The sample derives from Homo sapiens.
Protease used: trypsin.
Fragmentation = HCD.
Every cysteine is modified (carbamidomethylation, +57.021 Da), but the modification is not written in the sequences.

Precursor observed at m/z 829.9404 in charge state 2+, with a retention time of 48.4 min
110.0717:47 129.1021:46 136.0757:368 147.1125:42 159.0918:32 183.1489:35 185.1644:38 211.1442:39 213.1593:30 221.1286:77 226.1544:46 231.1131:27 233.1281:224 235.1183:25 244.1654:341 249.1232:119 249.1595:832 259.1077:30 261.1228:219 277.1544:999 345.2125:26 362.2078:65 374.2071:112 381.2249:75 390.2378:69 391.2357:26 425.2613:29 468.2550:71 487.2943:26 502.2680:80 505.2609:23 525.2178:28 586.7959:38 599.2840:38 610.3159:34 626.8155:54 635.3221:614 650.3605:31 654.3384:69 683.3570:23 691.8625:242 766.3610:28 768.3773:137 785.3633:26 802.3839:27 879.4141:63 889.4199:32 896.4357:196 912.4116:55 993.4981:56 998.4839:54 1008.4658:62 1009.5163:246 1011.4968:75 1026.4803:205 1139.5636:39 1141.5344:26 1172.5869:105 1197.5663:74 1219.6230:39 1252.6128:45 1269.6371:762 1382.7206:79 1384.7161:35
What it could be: {"IYLPYLQNWSHPK": 0.99}
Modifications: none
Elemental formula: C81H115N19O19
Theoretical neutral mass: 1657.8617 Da
Bond coverage: 11 of 12
Protein: Ubiquitin-conjugating enzyme E2 variant 3 (UEVLD, Q8IX04)
Taxon: Homo sapiens
Peak identities: y_1 (147.1125); y_2 (244.1654); y_3 (381.2249); y_4 (468.2550); y_5 (654.3384); y_6 (768.3773); y_7 (896.4357); y_8 (1009.5163); y_8 2+ (505.2609); y_9 (1172.5869); y_9 2+ (586.7959); y_10 (1269.6371); y_10 2+ (635.3221); y_11 (1382.7206); y_11 2+ (691.8625); b_2 (277.1544); b_3 (390.2378); b_4 (487.2943); b_5 (650.3605); y_1-H2O (129.1021); y_2-H2O (226.1544); y_7-NH3 (879.4141); y_10-NH3 (1252.6128); y_10-NH3 2+ (626.8155); y_11-NH3 2+ (683.3570); a_2 (249.1595); LP-CO internal (183.1489); LP internal (211.1442); PY-CO internal (233.1281); HP internal (235.1183); PY internal (261.1228); YLP internal (374.2071); PYLQ internal (502.2680); NWSH internal (525.2178); PYLQNW internal (802.3839); imm H (110.0717); imm Y (136.0757); imm W (159.0918)